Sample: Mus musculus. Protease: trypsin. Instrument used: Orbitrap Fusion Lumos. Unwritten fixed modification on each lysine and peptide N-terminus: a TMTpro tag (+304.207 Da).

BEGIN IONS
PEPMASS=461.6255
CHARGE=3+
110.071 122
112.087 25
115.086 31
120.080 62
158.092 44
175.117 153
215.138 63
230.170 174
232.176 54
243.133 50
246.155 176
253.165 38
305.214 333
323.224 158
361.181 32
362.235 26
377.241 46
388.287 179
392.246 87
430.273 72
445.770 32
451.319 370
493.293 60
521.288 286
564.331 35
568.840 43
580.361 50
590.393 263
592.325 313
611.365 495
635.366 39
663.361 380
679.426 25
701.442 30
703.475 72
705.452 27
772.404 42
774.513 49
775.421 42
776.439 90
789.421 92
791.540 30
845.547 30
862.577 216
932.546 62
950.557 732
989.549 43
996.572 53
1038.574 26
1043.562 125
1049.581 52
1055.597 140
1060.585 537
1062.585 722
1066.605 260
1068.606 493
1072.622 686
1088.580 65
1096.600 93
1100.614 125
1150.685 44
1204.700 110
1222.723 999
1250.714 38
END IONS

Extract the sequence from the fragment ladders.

Precursor m/z 461.6255 at 3+ works out to 1381.855 Da neutral mass.

y series, read from the C-terminus, starting from water plus a proton (19.018):
y1 451.319: +432.301 = K(+304.21)
y 791.540: +340.221 = a gap (residues unknown)
y 862.577: +71.037 = A
From the last y ion to the intact peptide (MH+): 520.28 = a gap that could be C + L/I, or D + T, or E + S, after taking off the terminal +304.21

The b ladder begins at 1.007 (a proton) and is read from the N-terminus:
b1 392.246: +391.239 = S with the terminal +304.21
b2 521.288: +129.042 = E
b3 592.325: +71.037 = A
b4 663.361: +71.036 = A
b5 776.439: +113.078 = L/I
b6 932.546: +156.107 = R
Last b -> MH+ - H2O (whole peptide): 432.31 = K(+304.21)

We match the spectrum to SEAALRK, calculated mass 1381.854 Da. These steps cannot tell L from I.

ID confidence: 0.99
Identified fragments: 112.087 (imm(R-NH3)), 305.214 (whole tag), 392.246 (b_1), 451.319 (y_1), 493.293 (a_2), 521.288 (b_2), 564.331 (a_3), 590.393 (y_2-NH3), 592.325 (b_3), 635.366 (a_4), 663.361 (b_4), 703.475 (y_3-NH3), 774.513 (y_4-NH3), 776.439 (b_5), 791.540 (y_4), 845.547 (y_5-NH3), 862.577 (y_5), 932.546 (b_6)